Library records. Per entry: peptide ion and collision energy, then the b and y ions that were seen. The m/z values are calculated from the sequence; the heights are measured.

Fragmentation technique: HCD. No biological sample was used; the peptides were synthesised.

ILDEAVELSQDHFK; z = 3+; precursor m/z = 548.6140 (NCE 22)
147.113 1 y_1+
216.124 1 y_3++
227.175 17 b_2+
294.181 1 y_2+
337.666 1 y_5++
342.202 2 b_3+
381.182 1 y_6++
431.240 1 y_3+
437.725 1 y_7++
471.245 1 b_4+
502.246 1 y_8++
542.282 1 b_5+
546.267 1 y_4+
551.780 3 y_9++
587.299 5 y_10++
641.350 1 b_6+
651.820 5 y_11++
674.326 1 y_5+
675.830 1 b_12++
709.333 100 y_12++
749.365 1 b_13++
761.358 5 y_6+
765.875 39 y_13++
770.393 2 b_7+
874.442 3 y_7+
883.477 1 b_8+
1003.484 3 y_8+
1102.553 1 y_9+
1173.590 1 y_10+

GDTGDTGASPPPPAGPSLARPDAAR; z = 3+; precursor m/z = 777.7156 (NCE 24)
175.119 1 y_1+
274.103 2 b_3+
317.193 2 y_3+
331.125 1 b_4+
446.152 2 b_5+
527.294 1 y_10++
547.199 4 b_6+
604.221 2 b_7+
675.258 8 b_8+
688.376 5 y_14++
736.902 11 y_15++
762.290 14 b_9+
785.428 100 y_16++
828.944 41 y_17++
859.343 2 b_10+
864.463 7 y_18++
892.974 13 y_19++
943.498 4 y_20++
1001.011 1 y_21++

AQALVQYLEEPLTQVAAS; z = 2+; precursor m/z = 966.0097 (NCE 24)
106.050 1 y_1+
136.074 1 Y immonium
177.087 11 y_2+
200.103 17 b_2+
248.124 9 y_3+
271.140 42 b_3+
347.193 16 y_4+
384.224 46 b_4+
475.251 12 y_5+
483.293 74 b_5+
576.299 10 y_6+
611.351 59 b_6+
774.414 71 b_7+
786.436 97 y_8+
887.499 50 b_8+
915.478 24 y_9+
1016.541 50 b_9+
1044.521 9 y_10+
1145.584 100 b_10+
1157.605 10 y_11+
1242.636 2 b_11+
1320.668 6 y_12+
1355.721 16 b_12+
1448.727 6 y_13+
1456.768 12 b_13+
1547.795 1 y_14+
1584.827 7 b_14+
1683.895 4 b_15+

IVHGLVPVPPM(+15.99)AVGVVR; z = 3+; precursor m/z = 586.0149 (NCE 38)
175.119 34 y_1+
213.160 6 b_2+
274.187 3 y_2+
350.219 32 b_3+
358.726 16 b_7++
407.240 97 b_4+
422.739 60 y_8++
430.277 32 y_4+
471.266 94 y_9++
520.324 79 b_5+
529.346 25 y_5+
600.383 61 y_6+
619.393 100 b_6+
716.445 22 b_7+
747.418 19 y_7+
815.514 23 b_8+
844.471 38 y_8+
941.524 14 y_9+

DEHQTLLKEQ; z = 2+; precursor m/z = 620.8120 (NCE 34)
147.076 67 y_1+
245.077 18 b_2+
276.119 16 y_2+
366.219 3 y_6++
382.136 100 b_3+
404.214 77 y_3+
498.777 45 y_8++
510.194 63 b_4+
517.298 25 y_4+
547.777 41 b_9++
563.299 3 y_9++
611.242 71 b_5+
630.382 11 y_5+
724.326 79 b_6+
731.430 21 y_6+
837.410 67 b_7+
859.488 13 y_7+
965.505 4 b_8+
996.547 6 y_8+
1094.548 12 b_9+

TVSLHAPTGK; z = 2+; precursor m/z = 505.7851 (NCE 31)
147.113 23 y_1+
201.123 54 b_2+
204.134 16 y_2+
288.155 20 b_3+
305.182 6 y_3+
305.669 25 y_6++
362.211 7 y_7++
402.235 56 y_4+
405.727 67 y_8++
455.261 24 y_9++
473.272 39 y_5+
538.298 12 b_5+
609.336 15 b_6+
610.331 38 y_6+
723.415 12 y_7+
810.447 100 y_8+

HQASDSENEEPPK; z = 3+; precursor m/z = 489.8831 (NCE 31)
147.113 8 y_1+
171.113 1 y_3++
244.166 26 y_2+
266.125 22 b_2+
270.114 1 b_5++
313.630 1 b_6++
337.162 12 b_3+
341.218 100 y_3+
357.177 2 y_6++
424.194 9 b_4+
470.261 11 y_4+
499.694 3 b_9++
539.221 37 b_5+
599.304 12 y_5+
626.253 25 b_6+
713.346 35 y_6+
755.295 17 b_7+
842.389 5 y_7+
869.338 8 b_8+
929.421 1 y_8+
998.381 4 b_9+
1127.424 2 b_10+

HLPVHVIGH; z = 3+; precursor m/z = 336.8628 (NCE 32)
156.077 100 y_1+
213.098 91 y_2+
251.150 96 b_2+
281.658 23 y_5++
292.669 14 b_5++
326.182 35 y_3+
331.193 3 y_6++
342.203 1 b_6++
348.203 2 b_3+
379.719 5 y_7++
425.251 20 y_4+
436.261 1 y_8++
447.271 47 b_4+
562.310 10 y_5+
584.330 6 b_5+
661.378 3 y_6+

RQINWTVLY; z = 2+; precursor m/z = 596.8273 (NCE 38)
182.081 46 y_1+
256.651 2 b_4++
285.167 2 b_2+
295.165 47 y_2+
349.690 3 b_5++
398.251 6 b_3+
400.214 2 b_6++
512.294 24 b_4+
698.373 19 b_5+
799.421 68 b_6+
898.489 100 b_7+
1011.573 13 b_8+

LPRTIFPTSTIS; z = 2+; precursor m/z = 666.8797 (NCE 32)
106.050 1 y_1+
211.144 1 b_2+
219.134 18 y_2+
320.182 1 y_3+
364.726 5 b_6++
367.245 2 b_3+
413.253 17 b_7++
463.777 33 b_8++
468.293 4 b_4+
507.293 5 b_9++
557.816 7 b_10++
581.377 17 b_5+
605.314 10 y_6+
614.358 1 b_11++
728.445 100 b_6+
752.383 3 y_7+
825.498 1 b_7+
926.546 23 b_8+
966.514 1 y_9+
1013.578 12 b_9+
1114.625 39 b_10+
1122.615 1 y_10+

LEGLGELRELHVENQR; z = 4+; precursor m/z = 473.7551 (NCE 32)
175.119 39 y_1+
243.134 21 b_2+
300.155 6 b_3+
391.699 15 y_6++
417.220 18 y_3+
431.906 10 y_10+++
448.241 18 y_7++
493.927 19 y_12+++
531.622 11 y_13+++
546.263 34 y_4+
550.629 100 y_14+++
593.643 47 y_15+++
645.331 47 y_5+
647.355 37 y_10++
711.876 8 y_11++
712.388 10 b_7+
740.387 77 y_12++
782.390 9 y_6+
796.929 11 y_13++
825.440 10 y_14++
868.489 9 b_8+

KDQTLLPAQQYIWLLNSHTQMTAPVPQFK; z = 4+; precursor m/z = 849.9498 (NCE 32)
147.113 8 y_1+
244.129 3 b_2+
294.181 21 y_2+
358.211 3 y_6++
372.188 3 b_3+
398.732 3 b_7++
422.240 4 y_3+
473.235 3 b_4+
498.280 3 b_9++
519.293 100 y_4+
562.309 15 b_10++
586.320 17 b_5+
643.841 14 b_11++
692.856 4 y_12++
699.404 65 b_6+
704.375 2 y_18+++
715.414 39 y_6+
736.372 7 y_13++
786.451 15 y_7+
793.422 13 b_13++
849.935 44 y_15++
867.493 14 b_8+
887.499 9 y_8+
906.477 15 y_16++
995.552 11 b_9+
999.517 24 y_17++
1018.539 8 y_9+
1056.059 8 y_18++
1123.611 12 b_10+
1137.591 6 y_19++
1146.598 4 y_10+
1201.620 4 y_20++
1247.645 6 y_11+
1286.674 6 b_11+
1399.758 3 b_12+
1471.736 4 y_13+

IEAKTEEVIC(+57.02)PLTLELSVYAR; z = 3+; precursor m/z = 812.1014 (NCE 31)
175.119 30 y_1+
243.134 41 b_2+
246.156 10 y_2+
314.171 5 b_3+
409.219 19 y_3+
442.266 6 b_4+
450.737 10 b_8++
507.279 6 b_9++
508.288 21 y_4+
526.293 3 y_9++
587.295 11 b_10++
595.320 67 y_5+
631.361 16 y_11++
672.356 9 b_6+
692.363 3 b_12++
708.404 70 y_6+
711.376 9 y_12++
801.399 29 b_7+
837.446 79 y_7+
900.467 65 b_8+
950.531 70 y_8+
1013.542 47 b_18++
1013.551 47 b_9+
1051.578 90 y_9+
1096.585 5 y_19++
1164.662 18 y_10+
1173.582 34 b_10+
1261.715 100 y_11+
1421.746 16 y_12+